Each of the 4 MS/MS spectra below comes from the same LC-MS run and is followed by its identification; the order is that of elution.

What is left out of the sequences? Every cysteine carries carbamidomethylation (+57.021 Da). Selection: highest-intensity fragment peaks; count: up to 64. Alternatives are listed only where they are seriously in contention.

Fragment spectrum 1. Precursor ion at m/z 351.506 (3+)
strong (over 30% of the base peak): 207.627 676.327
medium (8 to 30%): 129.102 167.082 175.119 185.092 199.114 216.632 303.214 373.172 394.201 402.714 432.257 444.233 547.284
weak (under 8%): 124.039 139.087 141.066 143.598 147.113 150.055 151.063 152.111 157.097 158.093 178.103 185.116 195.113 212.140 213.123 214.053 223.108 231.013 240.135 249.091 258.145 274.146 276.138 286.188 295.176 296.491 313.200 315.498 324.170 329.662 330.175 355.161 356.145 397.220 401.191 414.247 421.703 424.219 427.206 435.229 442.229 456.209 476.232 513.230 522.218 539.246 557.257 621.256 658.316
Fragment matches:
y2-NH3(2+)	143.598
y2(2+)	152.111
y1-NH3	158.093
y1	175.119
b2-CH4SO	185.092
y3-H2O(2+)	207.627
y3(2+)	216.632
internal KE-H2O	240.135
b2	249.091
internal KE	258.145
y4(2+)	274.146
internal M[Oxidation]K	276.138
y2-NH3	286.188
y2	303.214
y5-H2O(2+)	329.662
parent-CH4SO(3+)	330.175
internal KED-H2O	355.161
internal KED	373.172
y6-NH3(2+)	394.201
y6(2+)	402.714
y3-H2O	414.247
y3	432.257
b4-CH4SO	442.229
y7-CH4SO(2+)	444.233
y7(2+)	476.232
y4	547.284
b5-CH4SO	557.257
b5	621.256
y5-H2O	658.316
y5	676.327
Proposed sequence: TM[Oxidation]KEDEKR - 99%
Bonds covered: 7 of 7; Species: Homo sapiens

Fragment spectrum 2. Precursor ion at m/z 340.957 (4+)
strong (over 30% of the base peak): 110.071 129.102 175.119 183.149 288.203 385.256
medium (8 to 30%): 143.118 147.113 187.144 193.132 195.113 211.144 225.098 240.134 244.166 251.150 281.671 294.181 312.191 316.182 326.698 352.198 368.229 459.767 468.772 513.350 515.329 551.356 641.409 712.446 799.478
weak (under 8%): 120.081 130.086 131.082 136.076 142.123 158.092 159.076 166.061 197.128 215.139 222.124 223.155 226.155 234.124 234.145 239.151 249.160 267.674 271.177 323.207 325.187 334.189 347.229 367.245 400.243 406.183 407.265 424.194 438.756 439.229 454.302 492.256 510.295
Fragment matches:
imm H	110.071
internal SA-CO	131.082
y1-NH3	158.092
internal SA	159.076
y1	175.119
a2	183.149
internal IT-CO	187.144
y3(2+)	193.132
internal IT-H2O	197.128
b2	211.144
internal IT	215.139
internal LH-CO	223.155
internal HS	225.098
internal KP	226.155
internal LH	251.150
y2-NH3	271.177
b5(2+)	281.671
y2	288.203
b3-H2O	294.181
b3	312.191
b6-H2O(2+)	316.182
b6(2+)	325.187
internal TLH-H2O	334.189
internal TLH	352.198
y3-H2O	367.245
y3-NH3	368.229
y3	385.256
y7(2+)	400.243
b4-H2O	407.265
internal HSAQ	424.194
internal TLHS	439.229
y8-H2O(2+)	459.767
y8(2+)	468.772
y4	513.350
y5	641.409
y6	712.446
y7	799.478
Proposed sequence: PITLHSAQKPLR - 99%
Bonds covered: 10 of 11; Species: Homo sapiens

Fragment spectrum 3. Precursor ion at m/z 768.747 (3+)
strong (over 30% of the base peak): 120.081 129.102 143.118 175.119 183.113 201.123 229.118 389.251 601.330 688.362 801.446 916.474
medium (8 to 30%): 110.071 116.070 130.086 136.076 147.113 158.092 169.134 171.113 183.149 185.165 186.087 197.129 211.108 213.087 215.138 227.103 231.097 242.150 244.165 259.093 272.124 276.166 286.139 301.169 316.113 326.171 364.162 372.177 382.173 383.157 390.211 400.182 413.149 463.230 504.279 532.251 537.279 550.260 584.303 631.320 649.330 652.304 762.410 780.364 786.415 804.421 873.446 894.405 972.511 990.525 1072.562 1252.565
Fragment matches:
imm H	110.071
y1-NH3	158.092
y1	175.119
internal QG	186.087
internal IT-H2O	197.129
a2	201.123
b2-H2O	211.108
internal PD	213.087
internal IT	215.138
internal PE	227.103
b2	229.118
internal LQ	242.150
internal GVD	272.124
y2	276.166
y5(2+)	301.169
internal PDI	326.171
internal PEH	364.162
y3	389.251
internal QGVD	400.182
internal PEHV	463.230
y4	504.279
internal PEHVS	550.260
y5-NH3	584.303
y5	601.330
internal PEHVSV	649.330
y6	688.362
parent-H2O(3+)	762.410
b7-H2O	786.415
y7	801.446
b7	804.421
b8-H2O	873.446
y8	916.474
b9-H2O	972.511
b9	990.525
y10	1072.562
Proposed sequence: EVLPEHVSVLQGVDLSPDITR picked at isotope +1 - 90%
Bonds covered: 12 of 20; Species: Homo sapiens

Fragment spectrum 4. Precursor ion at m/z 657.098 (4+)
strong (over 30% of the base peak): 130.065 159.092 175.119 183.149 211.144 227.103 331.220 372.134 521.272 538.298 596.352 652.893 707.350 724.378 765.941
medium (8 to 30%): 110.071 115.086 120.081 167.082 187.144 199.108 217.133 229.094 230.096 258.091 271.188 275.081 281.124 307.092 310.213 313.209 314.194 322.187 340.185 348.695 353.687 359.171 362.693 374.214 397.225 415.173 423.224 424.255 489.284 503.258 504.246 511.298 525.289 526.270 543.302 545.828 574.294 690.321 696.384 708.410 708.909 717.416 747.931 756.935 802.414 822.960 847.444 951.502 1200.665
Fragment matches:
imm H	110.071
imm W	159.092
y1	175.119
a2	183.149
internal PE-CO	199.108
b2	211.144
internal PE	227.103
internal NN	229.094
internal PC-CO	230.096
internal PC	258.091
internal CN	275.081
b3	310.213
y2-H2O	313.209
y2-NH3	314.194
internal IAH	322.187
y2	331.220
internal PEL	340.185
internal PCN	372.134
y6(2+)	397.225
internal NNW	415.173
b4	424.255
y8(2+)	489.284
b5-NH3	521.272
y4-H2O	525.289
y4-NH3	526.270
b5	538.298
y4	543.302
y9(2+)	545.828
y10(2+)	596.352
y11(2+)	652.893
a6	696.384
b6-NH3	707.350
y12-H2O(2+)	708.410
y12-H2O(2+) isotope	708.909
y12(2+)	717.416
b6	724.378
y13-H2O(2+)	756.935
y13(2+)	765.941
y14(2+)	822.960
y16(2+)	951.502
Proposed sequence: PLVNNWPCNPELTLIAHLPDRR - 99%
Bonds covered: 16 of 21; Species: Homo sapiens

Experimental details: Species of origin: Homo sapiens. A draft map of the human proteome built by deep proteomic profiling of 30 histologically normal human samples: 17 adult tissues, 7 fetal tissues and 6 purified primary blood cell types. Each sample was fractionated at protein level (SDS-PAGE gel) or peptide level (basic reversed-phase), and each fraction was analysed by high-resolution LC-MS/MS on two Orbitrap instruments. Conditions of this sample: clinical group: histologically normal; time: adult; material: kidney; extract: SDS-PAGE gel protein fractionation; method: gel fractionation, LTQ Orbitrap Elite; fraction: 19. Proteins were cut into peptides with trypsin. Fragmentation method: HCD.